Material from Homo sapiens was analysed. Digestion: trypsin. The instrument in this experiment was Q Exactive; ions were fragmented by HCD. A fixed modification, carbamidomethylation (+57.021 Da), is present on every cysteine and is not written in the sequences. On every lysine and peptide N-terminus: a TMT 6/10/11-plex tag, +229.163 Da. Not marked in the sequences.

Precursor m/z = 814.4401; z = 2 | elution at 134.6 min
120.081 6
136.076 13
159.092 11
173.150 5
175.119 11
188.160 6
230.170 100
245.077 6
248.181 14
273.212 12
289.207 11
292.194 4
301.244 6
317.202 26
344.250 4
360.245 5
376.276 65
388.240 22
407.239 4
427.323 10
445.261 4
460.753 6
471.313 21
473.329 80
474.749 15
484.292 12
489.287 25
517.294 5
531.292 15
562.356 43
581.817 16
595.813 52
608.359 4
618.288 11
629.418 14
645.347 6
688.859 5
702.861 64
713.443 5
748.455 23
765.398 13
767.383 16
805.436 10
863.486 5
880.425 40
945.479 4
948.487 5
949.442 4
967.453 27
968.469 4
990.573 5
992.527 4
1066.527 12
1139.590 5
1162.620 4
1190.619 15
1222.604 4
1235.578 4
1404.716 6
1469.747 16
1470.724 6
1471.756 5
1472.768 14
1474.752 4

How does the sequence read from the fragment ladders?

Precursor (2+) at m/z 814.4401: neutral mass 1626.866 Da.

y ions, from the C-terminus, starting at water plus a proton (19.018):
y1 376.276: +357.258 = K(+229.16)
y2 562.356: +186.080 = W
y 748.455: +186.099 = a gap consistent with W, or S + V
y 863.486: +115.031 = D
y 992.527: +129.041 = E
y 1139.590: +147.063 = F
From: last y ion; to: whole peptide (MH+); difference: 488.28 = a gap (residues unknown)

b-ion series, N-terminus onward, starting at 1.007 (a proton):
b1 317.202: +316.195 = S with the terminal +229.16
b2 388.240: +71.038 = A
b3 489.287: +101.047 = T
b5 765.398: +276.111 = a gap consistent with E + F
b6 880.425: +115.027 = D
b7 967.453: +87.028 = S
b8 1066.527: +99.074 = V
The last b ion falls 543.34 short of MH+ minus water, which corresponds to a gap consistent with K(+229.16) + W

For the matched peptide, SATFEDSVWK, the calculated mass is 1626.866 Da.

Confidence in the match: firm
Assigned peaks: 120.081 imm F | 159.092 imm W | 230.170 intact tag | 289.207 a1 | 317.202 b1 | 360.245 a2 | 376.276 y1 | 388.240 b2 | 489.287 b3 | 562.356 y2 | 748.455 y4 | 765.398 b5 | 805.436 p-H2O++ | 863.486 y5 | 880.425 b6 | 949.442 b7-H2O | 967.453 b7 | 992.527 y6 | 1066.527 b8 | 1139.590 y7